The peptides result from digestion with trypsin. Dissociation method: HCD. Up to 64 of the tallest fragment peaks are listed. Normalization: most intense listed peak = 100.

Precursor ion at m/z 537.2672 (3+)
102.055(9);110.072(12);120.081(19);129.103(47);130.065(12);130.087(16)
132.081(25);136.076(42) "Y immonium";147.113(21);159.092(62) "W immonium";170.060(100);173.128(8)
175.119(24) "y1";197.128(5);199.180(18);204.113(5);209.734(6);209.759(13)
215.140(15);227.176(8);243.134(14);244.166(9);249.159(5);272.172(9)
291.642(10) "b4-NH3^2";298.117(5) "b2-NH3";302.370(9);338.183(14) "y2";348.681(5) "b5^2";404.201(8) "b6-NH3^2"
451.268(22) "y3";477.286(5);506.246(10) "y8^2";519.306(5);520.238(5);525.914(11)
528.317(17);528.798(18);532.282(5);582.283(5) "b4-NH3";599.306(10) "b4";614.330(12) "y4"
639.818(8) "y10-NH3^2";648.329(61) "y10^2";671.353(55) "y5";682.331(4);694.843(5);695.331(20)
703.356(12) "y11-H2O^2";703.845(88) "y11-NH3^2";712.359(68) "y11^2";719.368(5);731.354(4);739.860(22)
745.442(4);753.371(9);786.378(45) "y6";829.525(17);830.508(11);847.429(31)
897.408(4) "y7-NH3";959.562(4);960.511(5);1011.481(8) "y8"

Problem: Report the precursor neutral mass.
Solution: The neutral mass is 1608.780 Da, from (m/z − 1.00728) × 3.

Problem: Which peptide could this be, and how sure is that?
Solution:
  WQRQPQDGYLYR, very high

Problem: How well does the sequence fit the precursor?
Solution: Since the calculated m/z is 537.2672, the error works out to 0.0 ppm.

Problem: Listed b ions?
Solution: b4 and b5.

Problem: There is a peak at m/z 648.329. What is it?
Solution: m/z 648.329 is assigned as y10^2, that is, the last 10 residues (RQPQDGYLYR), charge 2+.